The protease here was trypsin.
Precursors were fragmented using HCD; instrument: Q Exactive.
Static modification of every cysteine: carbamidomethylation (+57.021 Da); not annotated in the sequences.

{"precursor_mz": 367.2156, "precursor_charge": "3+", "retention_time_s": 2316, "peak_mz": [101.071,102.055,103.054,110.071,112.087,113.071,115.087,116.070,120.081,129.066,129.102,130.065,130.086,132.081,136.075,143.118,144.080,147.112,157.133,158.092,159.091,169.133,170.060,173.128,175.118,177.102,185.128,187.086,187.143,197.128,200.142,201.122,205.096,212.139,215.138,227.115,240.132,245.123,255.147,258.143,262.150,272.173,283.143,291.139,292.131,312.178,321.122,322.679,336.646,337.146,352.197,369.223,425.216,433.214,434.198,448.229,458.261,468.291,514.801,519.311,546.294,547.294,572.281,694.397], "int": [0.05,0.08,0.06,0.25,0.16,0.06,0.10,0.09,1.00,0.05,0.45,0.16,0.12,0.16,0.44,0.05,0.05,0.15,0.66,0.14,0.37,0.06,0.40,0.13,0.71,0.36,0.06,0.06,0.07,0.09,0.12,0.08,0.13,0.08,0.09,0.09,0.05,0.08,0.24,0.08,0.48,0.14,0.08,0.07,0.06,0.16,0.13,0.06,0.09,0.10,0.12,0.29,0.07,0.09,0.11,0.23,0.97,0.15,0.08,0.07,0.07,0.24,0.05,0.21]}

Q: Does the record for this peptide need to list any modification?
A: No modification to report.

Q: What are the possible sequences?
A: AIGFSRVPPR
How sure: 0.99

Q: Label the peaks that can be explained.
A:
y1	175.118
y2	272.173
y3	369.223
y4	468.291
y8++	458.261
y9++	514.801
b2	185.128
y1-NH3	158.092
y2-NH3	255.147
y3-NH3	352.197
y6-NH3	694.397
a2	157.133
internal VP-CO	169.133
internal GF-CO	177.102
internal VP	197.128
internal GF	205.096
internal GFS	292.131
internal GFSR	448.229
R-NH3 immonium	112.087
F immonium	120.081

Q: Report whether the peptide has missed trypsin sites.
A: 1: after R6.